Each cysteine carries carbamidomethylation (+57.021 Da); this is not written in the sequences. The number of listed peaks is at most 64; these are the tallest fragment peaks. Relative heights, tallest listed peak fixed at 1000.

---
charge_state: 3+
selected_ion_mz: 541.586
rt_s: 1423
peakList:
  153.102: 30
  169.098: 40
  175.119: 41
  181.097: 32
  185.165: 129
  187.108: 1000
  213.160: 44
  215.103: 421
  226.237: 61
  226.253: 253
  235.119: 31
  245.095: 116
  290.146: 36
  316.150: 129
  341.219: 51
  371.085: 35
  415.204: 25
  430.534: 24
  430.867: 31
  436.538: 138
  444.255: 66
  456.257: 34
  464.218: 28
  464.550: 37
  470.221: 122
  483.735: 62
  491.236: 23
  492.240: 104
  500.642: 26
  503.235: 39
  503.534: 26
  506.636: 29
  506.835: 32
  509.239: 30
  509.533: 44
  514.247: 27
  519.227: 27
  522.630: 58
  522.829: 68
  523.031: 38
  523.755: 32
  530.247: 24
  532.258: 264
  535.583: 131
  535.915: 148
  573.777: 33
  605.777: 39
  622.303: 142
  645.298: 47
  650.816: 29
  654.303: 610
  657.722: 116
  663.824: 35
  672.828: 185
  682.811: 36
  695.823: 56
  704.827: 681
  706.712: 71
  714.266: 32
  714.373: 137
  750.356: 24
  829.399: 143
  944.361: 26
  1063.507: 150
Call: DVTPM[+15.9949]PHN[+0.9840]GCRPPK
Conf.: almost certain, 99%
Lower-ranked matches: none in contention
Modifications: oxidation on M5 and deamidation on N8
Elemental formula: C67H107N21O22S2
Monoisotopic mass: 1621.7341 Da
Share of listed intensity explained: 71%
Backbone bonds with an ion: 8 of 13
Source protein: Small ribosomal subunit protein uS11c (rps11, P56802)
Residues: 121-134
Residues whose order the peaks leave open: D1-V2, G9-R11, P12-K14
Fragment assignments: 341.219 (y3); 714.373 (y6); 829.399 (y7); 415.204 (y7^2); 483.735 (y8^2); 1063.507 (y9); 532.258 (y9^2); 605.777 (y10^2); 654.303 (y11^2); 436.538 (y11^3); 704.827 (y12^2); 470.221 (y12^3); 215.103 (b2); 316.150 (b3); 573.777 (y10-64^2); 622.303 (y11-64^2); 672.828 (y12-64^2); 695.823 (y12-18^2); 187.108 (a2); 535.583 (prec-18^3); 535.915 (prec-17^3); 235.119 (PH internal); 245.095 (PM[+15.9949] internal)

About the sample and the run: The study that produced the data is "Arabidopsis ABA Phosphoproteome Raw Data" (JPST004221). Organism: Arabidopsis thaliana. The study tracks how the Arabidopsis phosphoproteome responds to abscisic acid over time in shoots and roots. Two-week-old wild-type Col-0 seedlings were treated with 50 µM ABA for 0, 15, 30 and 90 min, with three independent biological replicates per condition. The sample: strain: Col-0; genotype: wild type; material: shoot; treatment: abscisic acid (ABA); dose: 50 µM; time: 90 min; extract: phosphopeptide enrichment (HAMMOC). Enzyme used for proteolysis: trypsin. Which instrument and fragmentation? Q Exactive and HCD.